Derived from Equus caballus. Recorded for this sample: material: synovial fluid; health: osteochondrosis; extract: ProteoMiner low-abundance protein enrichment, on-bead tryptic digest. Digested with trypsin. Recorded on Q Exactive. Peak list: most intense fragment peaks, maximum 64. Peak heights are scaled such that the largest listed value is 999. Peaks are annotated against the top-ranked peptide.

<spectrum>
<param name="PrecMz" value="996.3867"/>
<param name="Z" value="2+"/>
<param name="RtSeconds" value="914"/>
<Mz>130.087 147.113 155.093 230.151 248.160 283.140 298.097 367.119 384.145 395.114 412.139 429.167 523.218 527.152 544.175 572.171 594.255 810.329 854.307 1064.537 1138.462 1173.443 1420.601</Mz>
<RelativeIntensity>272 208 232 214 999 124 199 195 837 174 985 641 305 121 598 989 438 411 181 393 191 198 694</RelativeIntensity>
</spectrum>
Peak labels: y(1) = 147.113 | y(2) = 248.160 | y(4) = 523.218 | y(5) = 594.255 | y(7) = 810.329 | y(10) = 1138.462 | y(13) = 1420.601 | b(4) = 412.139 | b(5) = 572.171 | b(8) = 854.307 | y(1)-NH3 = 130.087 | y(2)-H2O = 230.151 | a(4) = 384.145 | a(5) = 544.175 | internal PGQ = 283.140 | internal HC[+57.0215] = 298.097
Top candidate: C[+57.0215]GGHC[+57.0215]PGQAQESEAC[+57.0215]DTK (90%)
Modified residues: carbamidomethylation on C1, carbamidomethylation on C5 and carbamidomethylation on C15; Formula: C75H118N26O32S3; Calculated monoisotopic mass: 1990.7568 Da; Mass error: +1.0 ppm; Explained intensity: 80%; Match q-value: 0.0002; Source protein: Complement factor properdin (CFP, F6SP74); Residues: 169-186; Organism: Equus caballus; Measured neutral mass: 1990.759 Da